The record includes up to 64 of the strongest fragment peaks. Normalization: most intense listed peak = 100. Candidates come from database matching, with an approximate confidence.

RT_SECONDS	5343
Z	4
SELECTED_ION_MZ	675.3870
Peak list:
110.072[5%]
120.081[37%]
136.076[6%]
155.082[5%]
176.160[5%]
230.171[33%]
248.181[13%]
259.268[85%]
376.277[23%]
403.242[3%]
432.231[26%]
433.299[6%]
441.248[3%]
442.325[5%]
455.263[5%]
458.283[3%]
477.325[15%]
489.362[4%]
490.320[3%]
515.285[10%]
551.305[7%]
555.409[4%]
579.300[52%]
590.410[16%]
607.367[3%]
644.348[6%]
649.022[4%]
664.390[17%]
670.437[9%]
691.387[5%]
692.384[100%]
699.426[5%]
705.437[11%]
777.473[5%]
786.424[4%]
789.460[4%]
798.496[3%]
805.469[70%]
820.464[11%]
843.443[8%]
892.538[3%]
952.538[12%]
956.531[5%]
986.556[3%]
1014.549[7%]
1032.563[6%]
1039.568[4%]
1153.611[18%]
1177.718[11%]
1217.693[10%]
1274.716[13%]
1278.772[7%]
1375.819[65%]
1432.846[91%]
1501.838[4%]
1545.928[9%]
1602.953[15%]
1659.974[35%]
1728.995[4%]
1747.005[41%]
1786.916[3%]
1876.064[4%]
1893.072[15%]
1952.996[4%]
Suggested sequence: (tmt)-SDFIIFSGGLGPTK(tmt)DDLTK(tmt) (0.99)
Mods: a TMT 6/10/11-plex tag on the N-terminus, a TMT 6/10/11-plex tag on K14 and a TMT 6/10/11-plex tag on K19; Calculated mass: 2697.5198 Da; Share of listed intensity explained: 73%; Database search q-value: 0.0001; Protein match: Putative competence-damage inducible protein (cinA, P46323); Species: Bacillus subtilis
What each peak is: [(376.277, "y1"), (477.325, "y2"), (590.410, "y3"), (705.437, "y4"), (820.464, "y5"), (1177.718, "y6"), (1278.772, "y7"), (1375.819, "y8"), (1432.846, "y9"), (1545.928, "y10"), (1602.953, "y11"), (1659.974, "y12"), (1747.005, "y13"), (432.231, "b2"), (579.300, "b3"), (692.384, "b4"), (805.469, "b5"), (952.538, "b6"), (1039.568, "b7"), (1153.611, "b9"), (1728.995, "y13-H2O"), (1876.064, "y14-H2O"), (551.305, "a3"), (664.390, "a4"), (777.473, "a5"), (155.082, "internal-GP"), (786.424, "internal-PTK(tmt)DD"), (120.081, "immonium F"), (230.171, "intact tag")]

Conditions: Species sampled: Bacillus subtilis PY79. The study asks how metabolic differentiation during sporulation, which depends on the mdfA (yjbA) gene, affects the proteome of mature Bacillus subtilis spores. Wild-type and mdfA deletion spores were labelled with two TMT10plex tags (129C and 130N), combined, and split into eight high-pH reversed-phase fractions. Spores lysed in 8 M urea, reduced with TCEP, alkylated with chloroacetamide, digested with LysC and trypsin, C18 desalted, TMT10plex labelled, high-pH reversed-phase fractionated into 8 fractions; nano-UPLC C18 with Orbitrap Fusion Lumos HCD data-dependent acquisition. Sample details: strain: PY79; material: mature spores; extract: high pH reversed-phase peptide fraction; fraction: 6. Proteolysis was carried out with trypsin.